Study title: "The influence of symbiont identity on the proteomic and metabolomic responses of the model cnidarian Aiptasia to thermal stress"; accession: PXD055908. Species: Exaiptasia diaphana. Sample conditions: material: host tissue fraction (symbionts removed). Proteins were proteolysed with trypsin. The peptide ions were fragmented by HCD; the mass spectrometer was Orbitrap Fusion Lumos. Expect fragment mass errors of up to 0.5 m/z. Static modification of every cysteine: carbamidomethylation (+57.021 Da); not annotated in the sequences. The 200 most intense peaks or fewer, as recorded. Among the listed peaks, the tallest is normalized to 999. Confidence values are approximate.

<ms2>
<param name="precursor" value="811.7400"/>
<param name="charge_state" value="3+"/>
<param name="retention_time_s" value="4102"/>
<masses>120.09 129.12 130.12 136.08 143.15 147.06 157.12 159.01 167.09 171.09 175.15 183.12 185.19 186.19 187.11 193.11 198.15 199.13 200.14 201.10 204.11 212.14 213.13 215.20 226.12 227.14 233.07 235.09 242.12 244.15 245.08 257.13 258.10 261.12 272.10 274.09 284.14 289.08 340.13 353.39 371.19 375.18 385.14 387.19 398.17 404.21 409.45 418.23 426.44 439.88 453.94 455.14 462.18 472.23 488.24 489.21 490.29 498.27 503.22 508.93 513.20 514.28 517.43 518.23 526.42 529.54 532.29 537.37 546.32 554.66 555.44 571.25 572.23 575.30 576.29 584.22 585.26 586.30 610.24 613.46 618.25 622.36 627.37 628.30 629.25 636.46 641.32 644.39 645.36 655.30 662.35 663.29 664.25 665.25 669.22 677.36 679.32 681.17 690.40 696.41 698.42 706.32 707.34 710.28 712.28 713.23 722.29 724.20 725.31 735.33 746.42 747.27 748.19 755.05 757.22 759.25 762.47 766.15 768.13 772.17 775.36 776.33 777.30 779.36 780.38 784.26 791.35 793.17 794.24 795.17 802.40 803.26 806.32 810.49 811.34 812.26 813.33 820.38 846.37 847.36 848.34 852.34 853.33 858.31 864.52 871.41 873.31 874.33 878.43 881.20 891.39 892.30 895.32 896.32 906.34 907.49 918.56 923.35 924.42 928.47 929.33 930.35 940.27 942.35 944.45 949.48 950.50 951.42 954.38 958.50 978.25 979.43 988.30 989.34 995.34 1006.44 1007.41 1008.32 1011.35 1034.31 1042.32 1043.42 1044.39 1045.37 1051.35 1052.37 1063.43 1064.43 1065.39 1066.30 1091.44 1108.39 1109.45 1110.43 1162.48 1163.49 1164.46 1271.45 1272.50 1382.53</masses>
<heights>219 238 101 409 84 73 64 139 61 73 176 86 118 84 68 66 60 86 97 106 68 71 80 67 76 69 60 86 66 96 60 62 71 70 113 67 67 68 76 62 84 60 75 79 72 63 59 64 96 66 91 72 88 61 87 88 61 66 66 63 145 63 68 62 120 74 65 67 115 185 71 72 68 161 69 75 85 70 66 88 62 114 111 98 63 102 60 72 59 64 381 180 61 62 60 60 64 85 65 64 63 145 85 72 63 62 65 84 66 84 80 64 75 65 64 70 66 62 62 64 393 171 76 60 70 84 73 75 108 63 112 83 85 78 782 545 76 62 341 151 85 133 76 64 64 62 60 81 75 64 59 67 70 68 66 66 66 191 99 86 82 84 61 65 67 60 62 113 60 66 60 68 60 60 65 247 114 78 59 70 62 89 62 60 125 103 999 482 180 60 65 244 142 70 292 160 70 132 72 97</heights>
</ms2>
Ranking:
1. FLHDPNQAQGYVGCALSSTIVR: 99%
Modifications: only the fixed ones
Elemental formula: C106H165N31O33S
Monoisotopic mass: 2432.1907 Da
Precursor error: +3.1 ppm
Explained intensity: 37%
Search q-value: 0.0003
Observed mass: 2432.198 Da
Residues the ladder does not order: F1-L2
Ion assignments:
1063.43: y10
1064.43: y10+i
136.08: imm(Y)
775.36: y7
662.35: y6
846.37: y8
1162.48: y11
1006.44: y9
1108.39: b10
120.09: imm(F)
923.35: b8
554.66: b10(2+)
175.15: y1
776.33: y7+i
575.30: y5
1163.49: y11+i
847.36: y8+i
513.20: b4
1109.45: b10+i
852.34: b7
1271.45: b11
1051.35: b9
526.42: b9(2+)
1007.41: y9+i
627.37: b11-H2O(2+)
794.24: b14(2+)
1052.37: b9+i
636.46: b11(2+)
924.42: b8+i
1382.53: y13
462.18: b8(2+)
488.24: y4
724.20: b6
930.35: b17(2+)
387.19: y3
853.33: b7+i
1272.50: b11+i
398.17: b3
261.12: b2
576.29: y5+i
274.09: y2
610.24: b5
514.28: b4+i
233.07: a2